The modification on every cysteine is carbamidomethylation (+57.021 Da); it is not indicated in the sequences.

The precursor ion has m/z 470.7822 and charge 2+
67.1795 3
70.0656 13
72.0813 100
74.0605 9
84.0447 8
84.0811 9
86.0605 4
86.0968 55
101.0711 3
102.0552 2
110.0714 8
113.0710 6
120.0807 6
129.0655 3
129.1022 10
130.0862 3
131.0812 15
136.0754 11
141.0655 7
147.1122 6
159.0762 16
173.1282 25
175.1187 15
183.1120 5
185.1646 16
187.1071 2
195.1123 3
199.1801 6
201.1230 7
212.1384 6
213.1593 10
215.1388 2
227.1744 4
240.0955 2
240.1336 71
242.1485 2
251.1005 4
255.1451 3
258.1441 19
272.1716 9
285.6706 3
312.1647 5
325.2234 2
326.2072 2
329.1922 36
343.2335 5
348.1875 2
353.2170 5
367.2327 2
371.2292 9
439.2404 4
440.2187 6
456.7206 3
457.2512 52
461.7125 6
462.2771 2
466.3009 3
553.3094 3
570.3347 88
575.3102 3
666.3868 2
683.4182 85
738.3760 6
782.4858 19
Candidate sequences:
* GTVLLQGPR	weak, 50%
* GTVLIQGPR	weak, 50%
I/L variants: identical fragment masses.
Annotated peaks for the first candidate: 72.0813 = V immonium, 570.3347 = y5+, 683.4182 = y6+, 240.1336 = b3-H2O+, 86.0968 = L/I immonium, 457.2512 = y4+, 329.1922 = y3+, 173.1282 = int(TV-CO), 782.4858 = y7+, 258.1441 = b3+, 185.1646 = int(VL-CO), 159.0762 = b2+, 175.1187 = y1+, 131.0812 = a2+, 70.0656 = P immonium, 213.1593 = int(VL), 74.0605 = T immonium, 371.2292 = b4+, 272.1716 = y2+, 84.0447 = Q-NH3 immonium, 201.1230 = int(TV), 141.0655 = b2-H2O+, 199.1801 = int(LL-CO), 353.2170 = b4-H2O+, 183.1120 = int(TV-H2O), 343.2335 = a4+, 312.1647 = y3-NH3+, 227.1744 = int(LL), 439.2404 = y4-H2O+, 285.6706 = y5++, 101.0711 = Q immonium, 255.1451 = y2-NH3+, 553.3094 = y5-NH3+, 466.3009 = b5-H2O+, 242.1485 = int(LQ), 666.3868 = y6-NH3+

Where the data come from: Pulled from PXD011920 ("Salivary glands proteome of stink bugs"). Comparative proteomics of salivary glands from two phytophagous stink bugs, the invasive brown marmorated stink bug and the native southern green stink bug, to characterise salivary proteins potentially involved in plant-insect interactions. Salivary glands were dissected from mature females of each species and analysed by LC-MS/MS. Experimental condition: material: salivary glands (mature females); extract: soluble protein, trypsin digest. Proteolysis was carried out with trypsin. The peptides were measured on Q Exactive Plus.